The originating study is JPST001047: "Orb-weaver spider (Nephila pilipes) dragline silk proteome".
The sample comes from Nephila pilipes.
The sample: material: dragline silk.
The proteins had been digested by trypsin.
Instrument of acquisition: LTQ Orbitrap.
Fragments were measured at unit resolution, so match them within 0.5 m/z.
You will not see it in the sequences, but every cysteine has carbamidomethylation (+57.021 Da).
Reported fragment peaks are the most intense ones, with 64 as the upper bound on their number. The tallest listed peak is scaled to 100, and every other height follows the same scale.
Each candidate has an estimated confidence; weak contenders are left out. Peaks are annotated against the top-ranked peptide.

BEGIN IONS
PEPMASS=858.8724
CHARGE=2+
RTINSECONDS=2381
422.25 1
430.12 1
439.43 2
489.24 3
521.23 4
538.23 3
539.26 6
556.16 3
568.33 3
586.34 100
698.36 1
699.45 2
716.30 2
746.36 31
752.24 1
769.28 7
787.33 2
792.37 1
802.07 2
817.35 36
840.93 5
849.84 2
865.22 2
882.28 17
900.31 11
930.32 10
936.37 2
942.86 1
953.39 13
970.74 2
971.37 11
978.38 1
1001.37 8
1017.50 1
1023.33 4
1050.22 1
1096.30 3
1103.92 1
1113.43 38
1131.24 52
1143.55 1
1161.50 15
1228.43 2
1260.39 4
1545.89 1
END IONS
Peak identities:
489.24  y4
586.34  y5 +P
746.36  y6 +C
817.35  y7 +A
930.32  y8 +I
1001.37  y9 +A
1161.50  y10 +C
1260.39  y11 +V
556.16  b8
787.33  b10 +CA
900.31  b11 +I
971.37  b12 +A
1131.24  b13 +C
1228.43  b14 +P
568.33  y5-H2O
538.23  b8-H2O
539.26  b8-NH3
769.28  b10-H2O
882.28  b11-H2O
953.39  b12-H2O
1113.43  b13-H2O
849.84  parent-H2O++
Putative IDs:
#1 GGGGGGNVCAIACPPGCR, secure
Modifications: only the fixed ones | Calculated monoisotopic mass: 1715.7290 Da | Error: +0.7 ppm | Share of listed intensity explained: 90% | Cleavages seen: 8 of 17 | Measured neutral mass: 1715.730 Da | Specificity: one end was not made by the enzyme